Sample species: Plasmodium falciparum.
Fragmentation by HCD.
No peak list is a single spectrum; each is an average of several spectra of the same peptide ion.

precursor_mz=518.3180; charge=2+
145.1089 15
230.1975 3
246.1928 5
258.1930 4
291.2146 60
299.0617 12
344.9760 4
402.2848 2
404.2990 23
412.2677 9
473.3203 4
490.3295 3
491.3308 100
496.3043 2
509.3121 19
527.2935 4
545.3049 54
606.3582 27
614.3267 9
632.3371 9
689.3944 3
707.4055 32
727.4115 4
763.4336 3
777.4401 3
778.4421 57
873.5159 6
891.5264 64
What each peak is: 145.1089 (tag ion), 230.1975 (a1), 258.1930 (b1), 291.2146 (y1), 402.2848 (a3), 404.2990 (y2), 412.2677 (b3-H2O), 473.3203 (y3-H2O), 491.3308 (y3), 509.3121 (prec-H2O++), 527.2935 (b4-H2O), 545.3049 (b4), 606.3582 (y4), 614.3267 (b5-H2O), 632.3371 (b5), 689.3944 (y5-H2O), 707.4055 (y5), 727.4115 (b6-H2O), 778.4421 (y6)
Putative peptide: [iTRAQ4plex]-LATDSLK[iTRAQ4plex]
Chance of being right: 0.99
Calculated mass: 1034.6215 Da | Intensity explained: 81% | Backbone bonds with an ion: 6 of 6 | From protein: Small ribosomal subunit protein eS1 (RPS3A, O97313) | Order not shown by the fragments: none